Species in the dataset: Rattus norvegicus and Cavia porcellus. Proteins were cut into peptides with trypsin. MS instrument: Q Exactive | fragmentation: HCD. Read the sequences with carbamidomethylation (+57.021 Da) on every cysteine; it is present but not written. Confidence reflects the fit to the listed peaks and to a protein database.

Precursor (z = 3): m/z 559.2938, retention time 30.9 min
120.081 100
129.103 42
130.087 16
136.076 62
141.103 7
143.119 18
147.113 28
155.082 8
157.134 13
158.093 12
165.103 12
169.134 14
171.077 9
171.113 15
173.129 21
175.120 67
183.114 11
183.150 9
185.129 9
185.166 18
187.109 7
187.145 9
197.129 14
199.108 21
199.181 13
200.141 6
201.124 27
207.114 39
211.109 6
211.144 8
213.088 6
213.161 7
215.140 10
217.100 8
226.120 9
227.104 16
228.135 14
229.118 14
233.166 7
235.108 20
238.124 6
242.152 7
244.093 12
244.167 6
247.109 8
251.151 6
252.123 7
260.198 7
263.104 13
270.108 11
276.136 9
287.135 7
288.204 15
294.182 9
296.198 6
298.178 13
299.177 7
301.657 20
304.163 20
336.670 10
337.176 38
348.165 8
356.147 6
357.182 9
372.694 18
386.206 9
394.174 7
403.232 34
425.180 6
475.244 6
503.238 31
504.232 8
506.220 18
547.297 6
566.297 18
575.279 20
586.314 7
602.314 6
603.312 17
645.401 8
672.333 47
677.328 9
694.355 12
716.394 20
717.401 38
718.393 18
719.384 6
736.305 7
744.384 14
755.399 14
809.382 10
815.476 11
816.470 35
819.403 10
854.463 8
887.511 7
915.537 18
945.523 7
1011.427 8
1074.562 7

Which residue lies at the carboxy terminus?
Arginine (R).

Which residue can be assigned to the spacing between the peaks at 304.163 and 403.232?
Gap: 99.069 | Match: valine (V) | Residue mass: 99.068

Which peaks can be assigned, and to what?
175.120: y1
304.163: y2
403.232: y3
575.279: y5
672.333: y6
336.670: y6++
819.403: y7
1074.562: y10
251.151: b2
503.238: b4
252.123: b4++
301.657: b5++
337.176: b6++
744.384: b7
372.694: b7++
158.093: y1-NH3
287.135: y2-NH3
386.206: y3-NH3
348.165: b3-H2O
475.244: a4
242.152: int. VAA
270.108: int. PGD
120.081: immonium F

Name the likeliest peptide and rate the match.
{"HLDHVAALFPGDVER": 0.99}
Another precursor seems to contribute: FQSSHHATDITSLDQYVER (4+), giving b2 276.136, y4 566.297, y5 694.355, y6 809.382, b9 1011.427